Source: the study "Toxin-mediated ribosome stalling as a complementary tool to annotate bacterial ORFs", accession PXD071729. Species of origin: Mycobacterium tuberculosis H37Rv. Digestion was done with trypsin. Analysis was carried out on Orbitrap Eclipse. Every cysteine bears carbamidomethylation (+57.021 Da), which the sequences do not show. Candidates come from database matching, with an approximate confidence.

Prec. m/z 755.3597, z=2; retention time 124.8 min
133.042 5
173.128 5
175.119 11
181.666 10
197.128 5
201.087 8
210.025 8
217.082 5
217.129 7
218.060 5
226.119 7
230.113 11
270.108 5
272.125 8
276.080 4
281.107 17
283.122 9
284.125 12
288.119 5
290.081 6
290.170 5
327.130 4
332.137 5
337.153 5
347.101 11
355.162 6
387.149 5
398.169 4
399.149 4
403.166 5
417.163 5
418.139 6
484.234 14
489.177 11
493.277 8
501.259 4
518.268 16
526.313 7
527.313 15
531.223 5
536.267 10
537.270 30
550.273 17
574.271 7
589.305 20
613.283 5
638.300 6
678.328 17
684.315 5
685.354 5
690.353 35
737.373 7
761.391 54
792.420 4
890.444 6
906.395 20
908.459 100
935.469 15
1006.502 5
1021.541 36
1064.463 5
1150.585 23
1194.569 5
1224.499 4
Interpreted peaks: 175.119 -> y1+ +R; 518.268 -> y5+; 589.305 -> y6+ +A; 690.353 -> y7+ +T; 761.391 -> y8+ +A; 908.459 -> y9+ +F; 1021.541 -> y10+ +I; 1150.585 -> y11+ +E; 489.177 -> b5+; 890.444 -> y9-H2O+; 218.060 -> internal GC; 230.113 -> internal TAG; 290.081 -> internal CE; 347.101 -> internal GCE; 403.166 -> internal CEI; 418.139 -> internal AGCE; 133.042 -> imm(C(cam))
ID: AAGCEIFATAGSAQR (prob. 99%)
Modifications: only the fixed ones
Monoisotopic mass: 1508.7042 Da
Explained intensity: 49%
From protein: Mycolipanoate synthase (msl3, A0A089QRB9)
Residues: 1561-1575
Organism: Mycobacterium tuberculosis
Precursor neutral mass: 1508.705 Da